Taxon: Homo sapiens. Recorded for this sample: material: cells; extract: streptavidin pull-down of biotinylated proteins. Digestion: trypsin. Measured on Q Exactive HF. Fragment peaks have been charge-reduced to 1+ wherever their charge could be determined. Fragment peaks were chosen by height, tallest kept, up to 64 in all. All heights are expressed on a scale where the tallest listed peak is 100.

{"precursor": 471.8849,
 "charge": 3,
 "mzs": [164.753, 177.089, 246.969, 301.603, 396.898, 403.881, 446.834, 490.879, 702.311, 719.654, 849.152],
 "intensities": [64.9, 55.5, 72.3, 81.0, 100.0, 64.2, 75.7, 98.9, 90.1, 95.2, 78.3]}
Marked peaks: y6 (702.311)
First choice: SGRTYFHDSSEK
Chance of being right: 0.60
Runners-up: another sequence or form (confidence 0.40)